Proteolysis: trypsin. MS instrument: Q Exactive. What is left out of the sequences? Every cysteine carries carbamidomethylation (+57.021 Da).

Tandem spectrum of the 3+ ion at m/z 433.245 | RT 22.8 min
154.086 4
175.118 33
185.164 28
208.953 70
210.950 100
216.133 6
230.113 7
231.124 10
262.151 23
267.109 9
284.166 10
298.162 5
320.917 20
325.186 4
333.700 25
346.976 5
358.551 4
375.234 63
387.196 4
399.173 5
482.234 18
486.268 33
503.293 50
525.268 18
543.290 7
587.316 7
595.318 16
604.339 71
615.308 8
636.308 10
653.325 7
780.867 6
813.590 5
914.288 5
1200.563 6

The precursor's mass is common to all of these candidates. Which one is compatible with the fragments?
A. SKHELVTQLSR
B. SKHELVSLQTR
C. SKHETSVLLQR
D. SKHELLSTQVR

A.

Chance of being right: 0.99
Fragment matches: y1 (175.118); y2 (262.151); y3 (375.234); y4 (503.293); y5 (604.339); b2 (216.133); b4 (482.234); b5 (595.318); b5++ (298.162); y4-NH3 (486.268); y5-NH3 (587.316); internal-TQ (230.113); internal-HE (267.109)